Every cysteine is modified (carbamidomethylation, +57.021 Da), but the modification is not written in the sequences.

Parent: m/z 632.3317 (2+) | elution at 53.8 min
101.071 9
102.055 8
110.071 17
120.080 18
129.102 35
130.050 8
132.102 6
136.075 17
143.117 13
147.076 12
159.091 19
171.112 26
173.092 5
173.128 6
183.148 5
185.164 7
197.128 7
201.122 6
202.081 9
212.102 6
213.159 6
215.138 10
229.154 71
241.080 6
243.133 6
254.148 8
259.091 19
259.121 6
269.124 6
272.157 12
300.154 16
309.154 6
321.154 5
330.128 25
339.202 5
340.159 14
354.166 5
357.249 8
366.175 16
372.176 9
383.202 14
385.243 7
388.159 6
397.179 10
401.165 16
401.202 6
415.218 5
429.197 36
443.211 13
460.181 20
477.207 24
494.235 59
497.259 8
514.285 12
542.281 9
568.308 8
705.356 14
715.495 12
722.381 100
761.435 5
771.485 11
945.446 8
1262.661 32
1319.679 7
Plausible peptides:
  VAEEIPGPNQPL [99%]
Modified residues: none
Molecular formula: C56H90N14O19
Calculated mass: 1262.6507 Da
Precursor error: -1.4 ppm
Matched intensity: 54%
Backbone bonds with an ion: 7 of 11
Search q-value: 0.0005
From protein: Gastrokine-1 (Gkn1, Q9CR36)
Position in protein: 147-158
Organism: Mus musculus
Measured neutral mass: 1262.649 Da
Residues the ladder does not order: V1-A2, P6-G7, P8-Q10
Fragment assignments: 101.071 Imm-Q, 102.055 Imm-E, 132.102 y1, 143.117 a2, 171.112 b2, 229.154 y2, 269.124 GPN internal, 272.157 a3, 300.154 b3, 330.128 AEE internal, 339.202 y3-H2O, 340.159 PNQ internal, 354.166 EEI-H2O internal, 366.175 PGPN internal, 372.176 EEI internal, 397.179 GPNQ internal, 401.202 a4, 429.197 b4, 443.211 AEEI internal, 494.235 PGPNQ internal, 514.285 a5, 542.281 b5, 568.308 y5, 705.356 y7-NH3, 722.381 y7

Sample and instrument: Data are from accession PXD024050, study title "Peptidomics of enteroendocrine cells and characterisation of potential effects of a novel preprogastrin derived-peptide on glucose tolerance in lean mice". The sample was prepared from Mus musculus. Enzyme field: none; sample not digested. MS instrument: Q Exactive.